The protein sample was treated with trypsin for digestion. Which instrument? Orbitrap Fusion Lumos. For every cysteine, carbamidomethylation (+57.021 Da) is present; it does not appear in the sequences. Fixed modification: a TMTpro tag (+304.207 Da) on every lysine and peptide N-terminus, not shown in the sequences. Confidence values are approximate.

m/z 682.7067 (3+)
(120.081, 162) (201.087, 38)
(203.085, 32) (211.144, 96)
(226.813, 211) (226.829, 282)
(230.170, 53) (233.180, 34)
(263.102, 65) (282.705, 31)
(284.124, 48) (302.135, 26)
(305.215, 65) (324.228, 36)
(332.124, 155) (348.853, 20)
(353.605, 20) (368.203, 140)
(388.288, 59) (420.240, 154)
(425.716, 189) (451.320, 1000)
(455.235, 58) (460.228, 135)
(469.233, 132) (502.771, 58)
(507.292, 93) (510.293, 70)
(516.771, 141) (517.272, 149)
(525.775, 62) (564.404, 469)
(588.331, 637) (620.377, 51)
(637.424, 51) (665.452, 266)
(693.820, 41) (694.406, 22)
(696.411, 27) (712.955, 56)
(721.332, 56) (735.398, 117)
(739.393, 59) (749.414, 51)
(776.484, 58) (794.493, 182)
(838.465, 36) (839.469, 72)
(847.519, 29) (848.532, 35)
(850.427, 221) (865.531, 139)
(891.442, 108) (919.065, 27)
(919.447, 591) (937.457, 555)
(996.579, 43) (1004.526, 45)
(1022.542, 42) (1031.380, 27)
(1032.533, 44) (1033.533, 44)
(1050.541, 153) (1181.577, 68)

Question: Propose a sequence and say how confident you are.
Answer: {"S[Formyl]PAFDSIMAETLK": "good"}

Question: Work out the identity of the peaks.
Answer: {"y1": 451.320, "y2": 564.404, "y2^2": 282.705, "y3": 665.452, "y4": 794.493, "y5": 865.531, "y6": 996.579, "b1": 420.240, "b3": 588.331, "b4": 735.398, "b5": 850.427, "b6": 937.457, "b7": 1050.541, "b8": 1181.577, "y3-18^2": 324.228, "y4-18": 776.484, "y5-18": 847.519, "b6-18": 919.447, "b7-18": 1032.533, "a7": 1022.542, "AE internal": 201.087, "MA internal": 203.085, "FD internal": 263.102, "AET-18 internal": 284.124, "AET internal": 302.135, "MAE internal": 332.124, "immonium F": 120.081, "tag ion": 305.215, "b7-18+i": 1033.533}

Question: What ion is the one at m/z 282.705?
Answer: You are looking at y2^2 at m/z 282.705, which corresponds to the last 2 residues (LK), charge 2+.

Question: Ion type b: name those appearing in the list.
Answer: b1, b3, b4, b5, b6, b7 and b8.

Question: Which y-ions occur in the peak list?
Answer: y1, y2, y3, y4, y5 and y6.

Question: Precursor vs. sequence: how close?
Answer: The theoretical m/z is 682.7073, which gives an error of -0.9 ppm.